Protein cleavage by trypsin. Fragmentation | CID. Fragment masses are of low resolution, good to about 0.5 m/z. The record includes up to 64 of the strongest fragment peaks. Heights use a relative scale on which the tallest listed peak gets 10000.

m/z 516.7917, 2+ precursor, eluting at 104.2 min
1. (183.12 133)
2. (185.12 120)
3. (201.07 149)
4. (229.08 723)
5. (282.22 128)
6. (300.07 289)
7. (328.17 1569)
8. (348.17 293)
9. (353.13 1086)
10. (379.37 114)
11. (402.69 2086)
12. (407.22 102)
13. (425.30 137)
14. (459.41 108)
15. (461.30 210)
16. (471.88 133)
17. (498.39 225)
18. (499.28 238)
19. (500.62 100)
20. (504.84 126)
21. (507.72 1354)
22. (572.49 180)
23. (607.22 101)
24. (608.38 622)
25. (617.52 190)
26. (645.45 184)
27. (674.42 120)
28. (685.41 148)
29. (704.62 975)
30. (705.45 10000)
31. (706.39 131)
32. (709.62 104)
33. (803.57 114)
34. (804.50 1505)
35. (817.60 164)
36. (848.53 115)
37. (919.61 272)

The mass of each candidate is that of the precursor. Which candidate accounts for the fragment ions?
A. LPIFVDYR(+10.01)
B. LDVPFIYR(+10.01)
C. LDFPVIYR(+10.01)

LDVPFIYR(+10.01), listed as B. The b and y ion matches total 6 for A, 15 for B and 10 for C.

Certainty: high
Fragment ions:
mz,ion
185.12,y1
348.17,y2
461.30,y3
608.38,y4
705.45,y5
353.13,y5++
804.50,y6
402.69,y6++
919.61,y7
229.08,b2
328.17,b3
425.30,b4
685.41,b6
848.53,b7
300.07,a3
507.72,p-H2O++
706.39,y5 isotope